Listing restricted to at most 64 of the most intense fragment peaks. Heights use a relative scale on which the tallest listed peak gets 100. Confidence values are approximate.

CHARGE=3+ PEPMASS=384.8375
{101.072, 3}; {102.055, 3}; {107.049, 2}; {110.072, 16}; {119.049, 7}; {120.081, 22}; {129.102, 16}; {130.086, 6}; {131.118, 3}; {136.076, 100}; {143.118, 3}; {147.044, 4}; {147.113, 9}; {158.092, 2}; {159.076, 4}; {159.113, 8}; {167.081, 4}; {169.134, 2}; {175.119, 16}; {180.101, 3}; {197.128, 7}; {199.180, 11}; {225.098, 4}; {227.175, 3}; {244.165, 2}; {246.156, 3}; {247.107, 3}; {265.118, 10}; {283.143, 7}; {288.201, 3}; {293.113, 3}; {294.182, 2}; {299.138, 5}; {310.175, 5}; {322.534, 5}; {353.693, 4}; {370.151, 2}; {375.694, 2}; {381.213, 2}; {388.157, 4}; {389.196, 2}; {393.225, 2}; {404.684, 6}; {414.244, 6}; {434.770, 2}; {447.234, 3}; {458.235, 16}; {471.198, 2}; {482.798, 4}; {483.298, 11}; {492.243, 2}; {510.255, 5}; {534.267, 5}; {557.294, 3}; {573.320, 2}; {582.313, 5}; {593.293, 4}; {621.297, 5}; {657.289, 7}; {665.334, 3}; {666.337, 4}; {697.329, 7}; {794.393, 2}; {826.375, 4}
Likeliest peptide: YYEYSHYK 0.99
Monoisotopic mass: 1151.4924 Da | Precursor error: -1.5 ppm | Bond coverage: 6 of 7 | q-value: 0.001 | Organism: Mus musculus
Fragment annotation: 102.055 immonium E; 110.072 immonium H; 129.102 y1-H2O+; 130.086 y1-NH3+; 136.076 immonium Y; 147.113 y1+; 299.138 a2+; 310.175 y2+; 404.684 y6-H2O++; 447.234 y3+; 534.267 y4+; 697.329 y5+; 826.375 y6+

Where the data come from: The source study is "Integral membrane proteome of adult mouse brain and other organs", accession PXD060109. Origin (species): Mus musculus. Experimental condition: genotype: wild type; material: intestine; extract: integral membrane fraction (carbonate-extracted); time: adult. Proteins were cut into peptides with trypsin.